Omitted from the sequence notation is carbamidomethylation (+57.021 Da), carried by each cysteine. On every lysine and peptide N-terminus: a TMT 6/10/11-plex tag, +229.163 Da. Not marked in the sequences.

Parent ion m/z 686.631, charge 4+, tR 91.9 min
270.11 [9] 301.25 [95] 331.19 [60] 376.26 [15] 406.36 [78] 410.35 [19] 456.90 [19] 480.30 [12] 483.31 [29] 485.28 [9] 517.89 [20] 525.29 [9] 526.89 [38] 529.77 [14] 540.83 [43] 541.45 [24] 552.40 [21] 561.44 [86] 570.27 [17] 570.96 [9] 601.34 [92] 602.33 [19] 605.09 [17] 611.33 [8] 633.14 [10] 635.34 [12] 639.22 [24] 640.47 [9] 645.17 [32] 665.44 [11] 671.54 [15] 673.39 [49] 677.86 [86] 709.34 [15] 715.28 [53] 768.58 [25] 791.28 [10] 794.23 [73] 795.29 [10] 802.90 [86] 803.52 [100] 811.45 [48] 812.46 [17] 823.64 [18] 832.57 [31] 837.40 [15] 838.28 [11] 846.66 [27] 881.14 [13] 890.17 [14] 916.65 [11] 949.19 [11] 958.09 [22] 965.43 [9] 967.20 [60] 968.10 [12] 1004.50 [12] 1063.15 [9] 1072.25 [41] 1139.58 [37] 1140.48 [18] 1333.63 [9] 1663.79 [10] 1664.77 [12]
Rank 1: TPGPPSAQSSPIDAQPATPLPQK
ID confidence: confident
Modifications: only the fixed ones | Chemical formula: C116[13C]8H201N29[15N]2O38 | Calculated mass: 2742.4958 Da | Explained intensity: 56% | From protein: Synaptojanin-1 (SYNJ1, O43426) | Position in protein: 1075-1097 | Protein's organism: Homo sapiens | Precursor neutral mass: 2742.495 Da
Matched peaks:
m/z 376.26: y1
m/z 601.34: y3
m/z 301.25: y3++
m/z 811.45: y5
m/z 406.36: y5++
m/z 456.90: y6++
m/z 540.83: y8++
m/z 605.09: y9++
m/z 640.47: y10++
m/z 802.90: y13++
m/z 846.66: y14++
m/z 890.17: y15++
m/z 331.19: b1
m/z 485.28: b3
m/z 837.40: b7
m/z 965.43: b8
m/z 526.89: b9++
m/z 1139.58: b10
m/z 768.58: b14++
m/z 1663.79: b15
m/z 832.57: b15++
m/z 916.65: b17++
m/z 967.20: b18++
m/z 1072.25: b20++
m/z 823.64: b15-H2O++
m/z 958.09: b18-H2O++
m/z 1063.15: b20-H2O++
m/z 410.35: b2-H2O or b7-H2O++
m/z 881.14: b16++ or y15-H2O++
m/z 602.33: y3 M+1
m/z 812.46: y5 M+1
m/z 1140.48: b10 M+1
m/z 1664.77: b15 M+1

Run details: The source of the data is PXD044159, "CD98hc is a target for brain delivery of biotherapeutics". The sample under study is from Homo sapiens. Protein cleavage by trypsin. The instrument was Orbitrap Fusion, and the fragmentation method was CID. Low-resolution MS/MS; allow 0.5 m/z on fragment masses.